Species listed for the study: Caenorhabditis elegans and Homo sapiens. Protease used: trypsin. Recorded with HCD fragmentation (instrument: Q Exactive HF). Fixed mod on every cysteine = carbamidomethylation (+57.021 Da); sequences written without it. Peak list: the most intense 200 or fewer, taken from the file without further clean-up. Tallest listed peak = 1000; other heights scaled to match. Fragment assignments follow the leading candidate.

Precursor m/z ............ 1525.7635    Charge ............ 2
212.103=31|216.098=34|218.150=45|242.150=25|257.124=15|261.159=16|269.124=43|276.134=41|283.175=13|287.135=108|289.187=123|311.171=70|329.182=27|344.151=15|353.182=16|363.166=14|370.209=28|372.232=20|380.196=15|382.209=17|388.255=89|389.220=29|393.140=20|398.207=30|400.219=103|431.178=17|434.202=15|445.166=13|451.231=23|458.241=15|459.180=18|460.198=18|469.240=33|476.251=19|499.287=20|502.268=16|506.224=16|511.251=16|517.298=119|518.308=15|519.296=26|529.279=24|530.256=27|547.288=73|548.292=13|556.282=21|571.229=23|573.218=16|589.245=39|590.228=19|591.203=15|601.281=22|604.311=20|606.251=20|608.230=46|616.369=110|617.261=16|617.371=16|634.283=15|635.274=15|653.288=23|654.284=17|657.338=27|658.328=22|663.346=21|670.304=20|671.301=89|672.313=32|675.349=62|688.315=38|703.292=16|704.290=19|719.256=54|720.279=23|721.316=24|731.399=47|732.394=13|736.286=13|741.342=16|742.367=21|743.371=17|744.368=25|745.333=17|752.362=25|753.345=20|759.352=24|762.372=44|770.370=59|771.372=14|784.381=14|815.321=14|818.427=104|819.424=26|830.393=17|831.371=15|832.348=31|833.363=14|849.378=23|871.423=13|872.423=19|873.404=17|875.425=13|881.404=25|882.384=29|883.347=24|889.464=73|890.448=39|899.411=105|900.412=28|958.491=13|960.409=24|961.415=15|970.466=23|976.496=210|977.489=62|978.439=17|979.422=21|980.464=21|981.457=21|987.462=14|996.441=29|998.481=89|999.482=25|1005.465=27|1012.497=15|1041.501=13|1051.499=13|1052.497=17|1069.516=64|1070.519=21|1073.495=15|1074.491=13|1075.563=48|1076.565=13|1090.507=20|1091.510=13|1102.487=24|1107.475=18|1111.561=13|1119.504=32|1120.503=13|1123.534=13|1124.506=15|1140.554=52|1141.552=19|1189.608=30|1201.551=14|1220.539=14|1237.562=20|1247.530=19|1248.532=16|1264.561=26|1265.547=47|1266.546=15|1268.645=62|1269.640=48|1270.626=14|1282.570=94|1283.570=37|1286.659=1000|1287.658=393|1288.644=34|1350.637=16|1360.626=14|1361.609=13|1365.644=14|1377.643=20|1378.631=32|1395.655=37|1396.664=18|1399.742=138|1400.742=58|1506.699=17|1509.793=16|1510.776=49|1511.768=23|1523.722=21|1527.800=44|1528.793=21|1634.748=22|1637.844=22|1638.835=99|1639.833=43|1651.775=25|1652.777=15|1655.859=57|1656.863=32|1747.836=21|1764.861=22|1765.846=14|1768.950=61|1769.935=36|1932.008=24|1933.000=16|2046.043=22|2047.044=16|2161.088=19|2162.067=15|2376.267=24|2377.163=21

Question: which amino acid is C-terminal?
It is lysine (K).

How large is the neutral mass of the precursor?
Take the m/z, subtract 1.00728, multiply what remains by 2, and you get 3049.512 Da.

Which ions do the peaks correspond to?
212.103 internal PN; 216.098 internal SQ; 218.150 y2+; 242.150 internal QL; 257.124 internal QQ; 261.159 internal LF; 269.124 b3-H2O+; 276.134 internal FQ; 287.135 b3+; 289.187 y3+; 311.171 internal PNV; 329.182 internal SQL; 363.166 internal FQS; 370.209 internal IQQ; 382.209 b4-H2O+; 388.255 y4+; 389.220 internal QLF; 393.140 internal DNY; 398.207 internal PNVS; 400.219 b4+; 431.178 internal SDVE; 445.166 internal SQDN; 459.180 internal QSQD; 469.240 internal PNVSA; 476.251 internal SQLF; 499.287 y5-H2O+; 506.224 internal DNYI; 517.298 y5+; 519.296 a5+; 529.279 b5-H2O+; 530.256 b5-NH3+; 547.288 b5+; 548.292 b5+ iso1; 616.369 y6+; 617.371 y6+ iso1; 657.338 b6-H2O+; 675.349 b6+; 731.399 y7+; 744.368 b7-H2O+; 762.372 b7+; 818.427 y8+; 819.424 y8+ iso1; 872.423 b8-H2O+; 873.404 b8-NH3+; 889.464 y9+; 958.491 y10-H2O+; 976.496 y10+; 987.462 b9-H2O+; 1005.465 b9+; 1075.563 y11+; 1076.565 y11+ iso1; 1091.510 a10+; 1102.487 b10-NH3+; 1119.504 b10+; 1120.503 b10+ iso1; 1189.608 y12+; 1264.561 b11-H2O+; 1265.547 b11-NH3+; 1266.546 b11-NH3+ iso1; 1268.645 y13-H2O+; 1269.640 y13-H2O+ iso1; 1282.570 b11+; 1283.570 b11+ iso1; 1286.659 y13+; 1287.658 y13+ iso1; 1377.643 b12-H2O+; 1378.631 b12-NH3+; 1395.655 b12+; 1396.664 b12+ iso1; 1399.742 y14+; 1400.742 y14+ iso1; 1506.699 b13-NH3+; 1509.793 y15-H2O+; 1510.776 y15-NH3+; 1511.768 y15-NH3+ iso1; 1523.722 b13+; 1527.800 y15+; 1528.793 y15+ iso1; 1634.748 b14-NH3+; 1637.844 y16-H2O+; 1638.835 y16-NH3+; 1639.833 y16-NH3+ iso1; 1651.775 b14+; 1652.777 b14+ iso1; 1655.859 y16+; 1656.863 y16+ iso1; 1747.836 b15-NH3+; 1764.861 b15+; 1768.950 y17+; 1932.008 y18+; 1933.000 y18+ iso1; 2046.043 y19+; 2047.044 y19+ iso1; 2161.088 y20+

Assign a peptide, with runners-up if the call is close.
ASQLFQSQDNYIQQIPNVSASDVEVAAK
ID confidence: 99%

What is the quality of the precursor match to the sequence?
Compared with the calculated m/z (1525.7569), the error amounts to +4.3 ppm.

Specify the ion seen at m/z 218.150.
At m/z 218.150: y2+, corresponding to the last 2 residues (AK), charge 1+.

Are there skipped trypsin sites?
Missed cleavages: none.